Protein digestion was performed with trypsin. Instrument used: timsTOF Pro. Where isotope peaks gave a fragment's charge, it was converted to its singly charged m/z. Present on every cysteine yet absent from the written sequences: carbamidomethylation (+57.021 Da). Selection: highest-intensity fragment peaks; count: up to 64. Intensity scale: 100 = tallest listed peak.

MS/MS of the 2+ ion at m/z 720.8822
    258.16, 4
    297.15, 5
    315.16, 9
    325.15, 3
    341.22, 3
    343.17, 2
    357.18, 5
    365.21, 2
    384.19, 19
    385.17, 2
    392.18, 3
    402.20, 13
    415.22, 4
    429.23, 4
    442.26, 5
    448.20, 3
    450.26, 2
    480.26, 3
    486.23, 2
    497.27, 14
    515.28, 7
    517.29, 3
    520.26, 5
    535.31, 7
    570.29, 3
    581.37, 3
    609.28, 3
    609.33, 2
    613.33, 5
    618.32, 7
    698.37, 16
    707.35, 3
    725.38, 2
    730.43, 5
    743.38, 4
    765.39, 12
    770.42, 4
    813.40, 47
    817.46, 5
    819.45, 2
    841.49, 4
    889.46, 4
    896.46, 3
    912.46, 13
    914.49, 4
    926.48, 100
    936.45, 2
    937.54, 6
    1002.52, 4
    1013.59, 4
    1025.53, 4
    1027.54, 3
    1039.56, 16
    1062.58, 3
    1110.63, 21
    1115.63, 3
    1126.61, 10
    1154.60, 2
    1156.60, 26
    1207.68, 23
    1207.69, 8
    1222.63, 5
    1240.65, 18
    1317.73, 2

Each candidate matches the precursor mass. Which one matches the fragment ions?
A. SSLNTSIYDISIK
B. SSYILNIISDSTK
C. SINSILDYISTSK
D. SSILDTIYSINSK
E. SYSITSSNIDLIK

Answer: C, SINSILDYISTSK. How many b and y ions match? 2 for A, 0 for B, 11 for C, 0 for D and 0 for E.

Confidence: secure, 99%
Peak identities: 926.48 is y8 | 813.40 is y7 | 384.19 is b4-H2O | 1240.65 is y11 | 1039.56 is y9 | 698.37 is y6 | 497.27 is b5-H2O | 402.20 is b4 | 1126.61 is y10 | 315.16 is b3 | 535.31 is y5 | 515.28 is b5 | 1222.63 is y11-H2O | 297.15 is b3-H2O | 743.38 is b7 | 1002.52 is b9-NH3 | 429.23 is internal SILD | 392.18 is internal LDY | 517.29 is y5-H2O | 725.38 is b7-H2O | 385.17 is b4-NH3